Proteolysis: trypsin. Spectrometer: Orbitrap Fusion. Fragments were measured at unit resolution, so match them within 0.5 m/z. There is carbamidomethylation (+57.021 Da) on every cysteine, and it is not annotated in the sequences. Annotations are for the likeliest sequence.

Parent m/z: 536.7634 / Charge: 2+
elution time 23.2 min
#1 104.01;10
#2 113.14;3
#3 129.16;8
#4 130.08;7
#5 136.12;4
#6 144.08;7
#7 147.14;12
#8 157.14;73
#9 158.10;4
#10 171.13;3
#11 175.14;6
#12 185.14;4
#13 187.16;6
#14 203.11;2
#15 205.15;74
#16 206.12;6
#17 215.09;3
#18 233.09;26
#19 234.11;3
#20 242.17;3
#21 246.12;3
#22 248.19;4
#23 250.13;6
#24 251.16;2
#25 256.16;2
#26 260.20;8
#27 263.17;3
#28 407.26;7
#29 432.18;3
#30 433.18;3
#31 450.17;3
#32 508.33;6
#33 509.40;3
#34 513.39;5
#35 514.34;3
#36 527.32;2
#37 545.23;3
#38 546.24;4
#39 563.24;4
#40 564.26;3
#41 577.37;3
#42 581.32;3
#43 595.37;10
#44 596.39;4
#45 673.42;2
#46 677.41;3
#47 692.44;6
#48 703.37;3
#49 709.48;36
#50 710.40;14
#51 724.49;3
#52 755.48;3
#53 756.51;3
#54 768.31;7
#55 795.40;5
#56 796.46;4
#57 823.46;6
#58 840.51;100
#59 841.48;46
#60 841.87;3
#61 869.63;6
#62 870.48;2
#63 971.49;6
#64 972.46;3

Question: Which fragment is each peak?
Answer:
imm M: 104.01
y1-18: 129.16
y1: 147.14
a2: 205.15
b2-18: 215.09
b2: 233.09
y2-18: 242.17
y2: 260.20
y3: 407.26
a4: 450.17
y4: 508.33
y4 13C: 509.40
y5-18: 577.37
y5: 595.37
y5 13C: 596.39
y6-17: 692.44
y6: 709.48
y6 13C: 710.40
b7-18: 795.40
y7-17: 823.46
y7: 840.51
y7 13C: 841.48
y8: 971.49
y8 13C: 972.46

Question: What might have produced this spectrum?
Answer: TMMNSTFLK
Confidence: 99%

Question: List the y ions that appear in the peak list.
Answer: y1, y2, y3, y4, y5, y6, y7 and y8.

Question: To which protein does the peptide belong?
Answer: 4-hydroxybutyrate--CoA ligase [ADP-forming] (Nmar_0206, A9A1Y1), residues 140 to 148.

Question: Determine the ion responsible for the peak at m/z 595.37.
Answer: m/z 595.37 represents y5, namely the last 5 residues (STFLK), charge 1+.